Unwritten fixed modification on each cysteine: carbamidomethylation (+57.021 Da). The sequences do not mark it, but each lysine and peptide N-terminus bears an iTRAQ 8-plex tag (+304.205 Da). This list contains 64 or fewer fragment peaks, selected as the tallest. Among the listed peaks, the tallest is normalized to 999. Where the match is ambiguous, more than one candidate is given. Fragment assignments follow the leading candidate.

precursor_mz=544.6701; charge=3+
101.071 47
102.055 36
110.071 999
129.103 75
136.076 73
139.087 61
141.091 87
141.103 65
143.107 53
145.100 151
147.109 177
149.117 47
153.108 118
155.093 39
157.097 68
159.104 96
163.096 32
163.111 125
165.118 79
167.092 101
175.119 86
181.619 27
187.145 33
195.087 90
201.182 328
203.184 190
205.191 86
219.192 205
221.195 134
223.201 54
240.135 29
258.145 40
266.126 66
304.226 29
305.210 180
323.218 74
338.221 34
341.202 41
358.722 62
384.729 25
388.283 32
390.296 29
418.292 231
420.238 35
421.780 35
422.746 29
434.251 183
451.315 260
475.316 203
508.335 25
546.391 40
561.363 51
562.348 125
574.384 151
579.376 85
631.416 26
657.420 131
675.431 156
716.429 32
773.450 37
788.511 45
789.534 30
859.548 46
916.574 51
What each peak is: {"451.315": "y1 +K", "579.376": "y2 +Q", "716.429": "y3 +H", "358.722": "y3++", "773.450": "y4 +G", "422.746": "y5++ +A", "418.292": "b1 +I", "475.316": "b2 +G", "574.384": "b3 +V", "675.431": "b4 +T", "788.511": "b5 +L", "859.548": "b6 +A", "916.574": "b7 +G", "561.363": "y2-H2O", "562.348": "y2-NH3", "657.420": "b4-H2O", "390.296": "a1", "546.391": "a3", "129.103": "internal-GV-CO", "157.097": "internal-GV", "167.092": "internal-GH-CO", "195.087": "internal-GH", "240.135": "internal-GVT-H2O", "258.145": "internal-GVT", "266.126": "internal-HQ", "101.071": "imm. Q", "110.071": "imm. H", "305.210": "cleaved tag"}
Assignment: IGVTLAGHQK
ID confidence: 95%
Alternative assignments: none found
Formula: C59[13C]14H126N20[15N]2O19
Monoisotopic mass: 1630.9980 Da
Mass error: -5.8 ppm
Matched intensity: 54%
Backbone bonds with an ion: 9 of 9
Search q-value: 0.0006
Order not fixed by the main ion series: none

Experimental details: Taxon: Capra hircus. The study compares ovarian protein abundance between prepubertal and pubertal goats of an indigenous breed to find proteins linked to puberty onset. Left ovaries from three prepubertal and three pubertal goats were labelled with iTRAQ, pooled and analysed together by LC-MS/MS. Experimental condition: strain: Anhui white goat; material: ovary; itraq mix: prepubertal and pubertal ovaries. For digestion, trypsin was used. Instrument = Q Exactive HF.